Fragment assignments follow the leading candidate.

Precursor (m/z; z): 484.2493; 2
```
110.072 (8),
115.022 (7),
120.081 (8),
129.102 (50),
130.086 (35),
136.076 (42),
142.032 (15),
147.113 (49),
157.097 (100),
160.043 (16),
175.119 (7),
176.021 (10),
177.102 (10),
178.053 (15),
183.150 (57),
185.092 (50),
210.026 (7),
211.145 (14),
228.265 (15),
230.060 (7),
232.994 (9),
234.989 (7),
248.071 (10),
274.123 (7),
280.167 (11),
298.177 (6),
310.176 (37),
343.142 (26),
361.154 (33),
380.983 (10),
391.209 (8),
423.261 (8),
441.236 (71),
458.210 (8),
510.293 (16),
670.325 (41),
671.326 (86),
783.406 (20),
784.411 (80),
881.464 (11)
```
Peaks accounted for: y1-H2O 129.102 | y1-NH3 130.086 | Imm-Y 136.076 | y1 147.113 | a2 157.097 | internal-PI-CO 183.150 | b2 185.092 | internal-PI 211.145 | internal-C(+57.02)S-H2O 230.060 | internal-C(+57.02)S 248.071 | internal-IC(+57.02) 274.123 | b3-H2O 280.167 | b3 298.177 | y2 310.176 | internal-IC(+57.02)S-H2O 343.142 | internal-IC(+57.02)S 361.154 | y3 423.261 | b4 458.210 | y4 510.293 | y5 670.325 | y6 783.406
Best hit: SPIC(+57.02)SLYK, probability 99%
Modified residues: carbamidomethylation on C4 | Mass error: -0.4 ppm | Matched intensity: 61% | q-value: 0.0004 | Neutral mass: 966.484 Da | Order taken from the database: S1-P2

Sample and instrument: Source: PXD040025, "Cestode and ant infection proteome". Sample from Temnothorax nylanderi. enzyme=trypsin. The spectra come from Q Exactive HF, and fragmentation was by HCD.